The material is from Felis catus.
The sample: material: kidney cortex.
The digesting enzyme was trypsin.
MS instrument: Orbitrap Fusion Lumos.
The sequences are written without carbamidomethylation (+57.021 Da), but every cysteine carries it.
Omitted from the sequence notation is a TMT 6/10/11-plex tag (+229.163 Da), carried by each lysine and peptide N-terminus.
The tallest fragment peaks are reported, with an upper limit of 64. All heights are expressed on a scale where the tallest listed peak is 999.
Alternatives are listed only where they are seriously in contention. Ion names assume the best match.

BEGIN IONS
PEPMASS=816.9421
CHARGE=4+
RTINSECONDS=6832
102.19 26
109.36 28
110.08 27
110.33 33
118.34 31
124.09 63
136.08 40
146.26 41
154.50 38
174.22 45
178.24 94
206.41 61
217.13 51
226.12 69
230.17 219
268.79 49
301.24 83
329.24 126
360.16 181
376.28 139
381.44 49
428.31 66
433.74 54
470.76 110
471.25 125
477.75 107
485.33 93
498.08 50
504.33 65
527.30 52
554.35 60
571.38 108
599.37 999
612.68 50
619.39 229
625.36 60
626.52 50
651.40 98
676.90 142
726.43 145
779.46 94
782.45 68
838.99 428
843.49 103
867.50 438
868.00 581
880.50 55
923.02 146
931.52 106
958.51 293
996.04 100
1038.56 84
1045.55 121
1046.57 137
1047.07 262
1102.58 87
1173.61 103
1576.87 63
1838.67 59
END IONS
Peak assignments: 376.28: y(1) +K, 504.33: y(2) +Q, 651.40: y(3) +F, 779.46: y(4) +Q, 880.50: y(5) +T, 619.39: y(6)++ +K, 676.90: y(7)++ +D, 726.43: y(8)++ +V, 838.99: y(10)++ +PQ, 867.50: y(11)++ +G, 931.52: y(12)++ +Q, 996.04: y(13)++ +E, 1046.57: y(14)++ +T, 329.24: b(1) +V, 428.31: b(2) +V, 485.33: b(3) +G, 599.37: b(4) +N, 843.49: b(6) +PF, 958.51: b(7) +D, 1045.55: b(8) +S, 1173.61: b(9) +Q, 923.02: y(12)-NH3++, 301.24: a(1), 571.38: a(4), 226.12: int PQ, 360.16: int PFD, 230.17: cleaved tag, 868.00: y(11)++ iso1, 1047.07: y(14)++ iso1
Match: VVGNPFDSQTEQGPQVDKTQFQK (near certain)
Calculated monoisotopic mass: 3263.7395 Da
Explained intensity: 77%
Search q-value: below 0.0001
Organism: Felis catus
Precursor neutral mass: 3263.739 Da